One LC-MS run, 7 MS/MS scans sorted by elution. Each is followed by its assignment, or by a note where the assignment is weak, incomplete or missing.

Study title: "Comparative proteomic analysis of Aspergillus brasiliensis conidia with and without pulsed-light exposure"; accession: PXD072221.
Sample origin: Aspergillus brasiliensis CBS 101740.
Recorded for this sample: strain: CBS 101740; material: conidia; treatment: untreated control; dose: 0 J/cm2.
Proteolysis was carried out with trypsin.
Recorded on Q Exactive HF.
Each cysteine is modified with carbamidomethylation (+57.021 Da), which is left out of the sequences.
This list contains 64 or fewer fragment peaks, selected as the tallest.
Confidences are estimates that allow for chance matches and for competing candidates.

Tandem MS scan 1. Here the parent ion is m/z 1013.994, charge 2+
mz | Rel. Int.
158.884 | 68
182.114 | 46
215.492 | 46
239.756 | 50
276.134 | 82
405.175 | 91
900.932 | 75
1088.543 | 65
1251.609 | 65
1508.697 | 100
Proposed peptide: FQEIGEAYQVLSDEELR via the M+1 peak
ID confidence: good, 90%
Runners-up: none
Molecular formula: C89H136N22O32; Intensity explained: 59%; Bonds covered: 5 of 16; Organism: Aspergillus brasiliensis; Order taken from the database: F1-Q2, G5-A7, Q9-R17
Fragment assignments: y13 (1508.697), b3 (405.175), b2 (276.134), y9 (1088.543), y10 (1251.609)

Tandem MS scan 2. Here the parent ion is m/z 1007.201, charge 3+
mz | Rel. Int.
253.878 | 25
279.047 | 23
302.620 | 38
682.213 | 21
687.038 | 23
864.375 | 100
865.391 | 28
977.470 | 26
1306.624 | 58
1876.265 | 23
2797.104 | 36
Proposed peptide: LKPGDLIGVNKDSYLVLDTLPAEYDNR via the M+1 peak
ID confidence: tentative, 60%
Runners-up: none
Fragment assignments: y7 (864.375), y11 (1306.624), y8 (977.470)

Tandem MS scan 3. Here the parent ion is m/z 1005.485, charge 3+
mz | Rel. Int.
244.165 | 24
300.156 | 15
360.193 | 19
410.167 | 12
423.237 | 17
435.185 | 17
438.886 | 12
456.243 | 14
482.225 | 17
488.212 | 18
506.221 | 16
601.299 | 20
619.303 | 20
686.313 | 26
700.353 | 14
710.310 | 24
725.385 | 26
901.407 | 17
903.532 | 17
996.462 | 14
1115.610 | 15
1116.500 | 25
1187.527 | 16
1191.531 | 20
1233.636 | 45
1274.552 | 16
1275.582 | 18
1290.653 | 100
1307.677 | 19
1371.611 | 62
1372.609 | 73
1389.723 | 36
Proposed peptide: M(ox)LVDIGYKEIEVSFPSASQTDFDFTR via the M+3 peak
ID confidence: good, 90%
Runners-up: none
Molecular formula: C135H203N31O45S; Intensity explained: 55%; Bonds covered: 8 of 25; Organism: Aspergillus brasiliensis; Order taken from the database: M1-V3, D4-E11, V12-F14, S18-Q19, T20-D23, F24-R26
Fragment assignments: b11-NH3 (1290.653), y12 13C (1372.609), y12 (1371.611), b12-NH3 (1389.723), y12(2+) (686.313), y9 (1116.500), b3 (360.193), b11 (1307.677), y3 (423.237), y7 (901.407), y10 (1187.527), y11 (1274.552), y8-H2O(2+) (506.221)

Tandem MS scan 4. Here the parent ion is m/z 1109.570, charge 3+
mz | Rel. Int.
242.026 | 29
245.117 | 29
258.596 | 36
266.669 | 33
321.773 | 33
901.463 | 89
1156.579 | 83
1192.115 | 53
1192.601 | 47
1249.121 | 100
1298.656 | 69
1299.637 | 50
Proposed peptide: LLEM(ox)NLVNAPQVADAILGNEIFTHYDRPR via the M+1 peak
ID confidence: tentative, 50%
Runners-up: LLEM(ox)N(deam)LVNAPQVADAILGNEIFTHYDRPR (speculative, 5%)
A deamidated peptide is hard to tell from a heavier isotope of the unmodified one.
Fragment assignments for the first candidate: y22(2+) (1249.121), y15(2+) (901.463), y20(2+) (1156.579), y23(2+) (1298.656)

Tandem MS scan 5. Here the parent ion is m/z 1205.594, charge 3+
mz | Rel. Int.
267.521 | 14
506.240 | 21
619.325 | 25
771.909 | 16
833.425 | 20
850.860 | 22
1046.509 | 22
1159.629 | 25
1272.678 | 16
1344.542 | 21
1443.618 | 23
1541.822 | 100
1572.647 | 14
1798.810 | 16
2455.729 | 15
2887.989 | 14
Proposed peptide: AITDCGFEHPSEVQQVCIPTAILNVDVLCQAK via the M+2 peak
ID confidence: good, 85%
Runners-up: none
Molecular formula: C155H250N42O51S3; Intensity explained: 75%; Bonds covered: 10 of 31; Organism: Aspergillus brasiliensis; Order taken from the database: A1-E12, Q14-V16, C17-I18, P19-A21, N24-V25, D26-V27, C29-K32
Fragment assignments: y14 (1541.822), y10 (1159.629), y5 (619.325), b13 (1443.618), y9 (1046.509), y4 (506.240), b12 (1344.542), y7 (833.425), y11 (1272.678), b16 (1798.810)

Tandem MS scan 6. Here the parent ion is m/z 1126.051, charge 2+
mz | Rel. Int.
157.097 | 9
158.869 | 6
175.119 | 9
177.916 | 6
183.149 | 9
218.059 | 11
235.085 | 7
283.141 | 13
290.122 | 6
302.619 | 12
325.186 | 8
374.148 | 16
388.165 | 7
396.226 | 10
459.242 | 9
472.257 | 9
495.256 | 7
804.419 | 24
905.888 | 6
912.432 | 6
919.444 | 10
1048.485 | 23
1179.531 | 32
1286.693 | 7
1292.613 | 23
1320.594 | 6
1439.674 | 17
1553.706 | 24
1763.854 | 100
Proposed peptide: GVGCIPINFLMEDAATAEVSR via the M+1 peak
ID confidence: firm, 99%
Runners-up: none
Molecular formula: C96H156N26O32S2; Intensity explained: 73%; Bonds covered: 11 of 20; Organism: Aspergillus brasiliensis; Order taken from the database: G1-V2, G3-C4, P6-I7, A14-S20
Fragment assignments: y16 (1763.854), y11 (1179.531), y14 (1553.706), y8 (804.419), y10 (1048.485), y12 (1292.613), y13 (1439.674), b4 (374.148), GC internal (218.059), y9 (919.444), PINF internal (472.257), y1 (175.119), b2 (157.097), PIN internal (325.186)

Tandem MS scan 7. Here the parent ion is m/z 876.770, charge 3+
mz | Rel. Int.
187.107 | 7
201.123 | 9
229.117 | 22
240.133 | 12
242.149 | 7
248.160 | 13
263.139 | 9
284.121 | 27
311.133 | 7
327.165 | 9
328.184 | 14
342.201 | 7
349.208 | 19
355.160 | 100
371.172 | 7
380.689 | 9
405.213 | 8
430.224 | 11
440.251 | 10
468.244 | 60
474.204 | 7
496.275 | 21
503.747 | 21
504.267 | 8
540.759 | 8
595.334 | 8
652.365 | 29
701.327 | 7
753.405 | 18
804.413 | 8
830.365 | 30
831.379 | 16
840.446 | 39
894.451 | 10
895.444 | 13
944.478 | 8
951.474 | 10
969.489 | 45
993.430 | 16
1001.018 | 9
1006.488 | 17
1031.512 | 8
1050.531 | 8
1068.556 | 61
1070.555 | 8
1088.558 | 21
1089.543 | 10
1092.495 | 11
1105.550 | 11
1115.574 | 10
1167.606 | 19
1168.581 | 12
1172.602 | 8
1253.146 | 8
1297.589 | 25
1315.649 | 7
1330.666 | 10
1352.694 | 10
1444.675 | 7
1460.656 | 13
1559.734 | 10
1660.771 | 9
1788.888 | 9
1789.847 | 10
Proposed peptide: DPAAIPWSTTGAEYVVESTGVFTTK via the M+1 peak
ID confidence: firm, 99%
Runners-up: none
Molecular formula: C119H179N27O40; Intensity explained: 66%; Bonds covered: 16 of 24; Organism: Aspergillus brasiliensis; Order taken from the database: D1-A3, P6-S8, T9-A12, T24-K25
Fragment assignments: b4 (355.160), y10 (1068.556), b5 (468.244), y9 (969.489), y8 (840.446), y6 (652.365), b3 (284.121), b13 (1297.589), VE internal (229.117), y4 (496.275), y3 (349.208), y11 (1167.606), y7 (753.405), VVE internal (328.184), y2 (248.160), b14 (1460.656), y17(2+) (895.444), y4-NH3(2+) (240.133), b12 (1168.581), a5 (440.251), b15 (1559.734), y9-H2O (951.474), y12 (1330.666), a4 (327.165), VE-CO internal (201.123), YV internal (263.139), TGVF internal (405.213), y22(2+) (1172.602), y10-H2O (1050.531), y5 (595.334), PWS internal (371.172)